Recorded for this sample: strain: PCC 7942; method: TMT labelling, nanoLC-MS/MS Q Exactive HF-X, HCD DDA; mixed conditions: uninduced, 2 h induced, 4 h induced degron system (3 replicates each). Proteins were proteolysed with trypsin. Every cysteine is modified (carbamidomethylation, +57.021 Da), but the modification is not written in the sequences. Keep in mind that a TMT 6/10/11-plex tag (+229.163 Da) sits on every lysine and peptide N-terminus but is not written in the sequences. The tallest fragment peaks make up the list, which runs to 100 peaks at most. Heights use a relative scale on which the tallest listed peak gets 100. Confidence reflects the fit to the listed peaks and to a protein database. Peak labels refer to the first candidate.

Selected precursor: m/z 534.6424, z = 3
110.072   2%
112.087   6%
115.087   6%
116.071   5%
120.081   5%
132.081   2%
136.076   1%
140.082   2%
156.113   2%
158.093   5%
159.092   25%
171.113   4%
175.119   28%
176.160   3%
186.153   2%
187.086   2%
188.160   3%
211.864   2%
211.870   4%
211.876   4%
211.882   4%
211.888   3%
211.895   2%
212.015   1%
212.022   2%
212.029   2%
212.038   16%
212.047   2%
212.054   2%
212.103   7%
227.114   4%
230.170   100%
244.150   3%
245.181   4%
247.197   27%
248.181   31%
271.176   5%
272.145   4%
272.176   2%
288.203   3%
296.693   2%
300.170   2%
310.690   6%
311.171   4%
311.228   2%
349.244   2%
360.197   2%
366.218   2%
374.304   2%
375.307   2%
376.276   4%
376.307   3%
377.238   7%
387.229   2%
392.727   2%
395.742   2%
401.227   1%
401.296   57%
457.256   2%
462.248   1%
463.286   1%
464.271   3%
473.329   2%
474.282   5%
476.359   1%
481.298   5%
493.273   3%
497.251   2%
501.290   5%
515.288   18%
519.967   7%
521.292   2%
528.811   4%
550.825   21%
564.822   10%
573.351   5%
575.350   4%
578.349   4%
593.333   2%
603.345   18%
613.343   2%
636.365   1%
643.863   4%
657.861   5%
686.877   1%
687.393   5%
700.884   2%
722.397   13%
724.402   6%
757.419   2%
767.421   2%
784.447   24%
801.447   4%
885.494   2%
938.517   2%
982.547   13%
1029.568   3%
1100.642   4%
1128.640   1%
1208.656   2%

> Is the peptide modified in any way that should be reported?
No, there is none to report.

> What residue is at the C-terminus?
R, arginine.

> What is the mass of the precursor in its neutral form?
In daltons, 1600.905, from (m/z − 1.00728) × 3.

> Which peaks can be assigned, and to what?
y1 175.119, y2 288.203, y3 474.282, y4 573.351, y5 687.393, y6 784.447, y6^2+ 392.727, y7 885.494, y8 982.547, y10^2+ 613.343, b1 377.238, b2 464.271, b3^2+ 310.690, b7 1029.568, b7^2+ 515.288, b8 1128.640, b8^2+ 564.822, b9^2+ 657.861, y1-NH3 158.093, y2-NH3 271.176, y3-NH3 457.256, y6-NH3 767.421, y10-NH3 1208.656, b3-NH3 603.345, b5-NH3 801.447, b5-NH3^2+ 401.227, a1 349.244, a8 1100.642, internal-PNV 311.171, internal-PNVW 497.251, imm R-NH3 112.087, imm F 120.081, imm W 159.092, whole tag 230.170

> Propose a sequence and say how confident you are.
1) FSRPTPNVWLR (confidence 99%)

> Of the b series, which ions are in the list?
b1, b2, b3, b7, b8 and b9.